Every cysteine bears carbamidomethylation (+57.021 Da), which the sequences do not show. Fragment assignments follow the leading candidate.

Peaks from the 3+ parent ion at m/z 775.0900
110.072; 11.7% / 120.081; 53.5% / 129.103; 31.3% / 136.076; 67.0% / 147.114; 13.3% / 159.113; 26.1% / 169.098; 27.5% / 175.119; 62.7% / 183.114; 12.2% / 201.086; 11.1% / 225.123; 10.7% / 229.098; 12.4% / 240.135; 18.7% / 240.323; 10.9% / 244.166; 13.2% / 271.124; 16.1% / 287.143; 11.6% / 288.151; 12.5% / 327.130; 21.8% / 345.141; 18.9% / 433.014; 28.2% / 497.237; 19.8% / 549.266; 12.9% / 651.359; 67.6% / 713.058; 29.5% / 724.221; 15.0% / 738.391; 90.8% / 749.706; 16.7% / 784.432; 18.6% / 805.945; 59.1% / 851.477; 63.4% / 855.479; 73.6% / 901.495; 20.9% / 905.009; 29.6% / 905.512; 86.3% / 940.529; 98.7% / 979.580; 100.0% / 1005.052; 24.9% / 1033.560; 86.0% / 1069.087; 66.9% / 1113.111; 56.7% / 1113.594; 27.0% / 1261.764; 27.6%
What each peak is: 110.072 = imm H, 120.081 = imm F, 159.113 = a2, 169.098 = b2-H2O, 175.119 = y1, 201.086 = EA internal, 240.135 = b3-H2O, 345.141 = SAGE internal, 497.237 = b6-H2O, 651.359 = y5, 713.058 = y19+++, 738.391 = y6, 784.432 = b15-H2O++, 805.945 = y13++, 851.477 = y7, 855.479 = y14++, 905.009 = y15++, 940.529 = y16++, 979.580 = y8, 1005.052 = y17++, 1033.560 = y18++, 1069.087 = y19++
Hits:
  VSAGEAVVNRVFDKLSPLHER - 99%
Modified residues: none | Formula: C102H167N31O31 | Calculated mass: 2322.2444 Da | Precursor mass error: +1.6 ppm | Bond coverage: 12 of 20 | Source protein: Proteasome subunit beta type-9 (PSMB9, P28065) | Taxon: Homo sapiens | Order taken from the database: V1-S2, N9-D13, P17-E20

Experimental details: Source organism: Homo sapiens. Digestion of the proteins employed trypsin. Fragmentation used: HCD.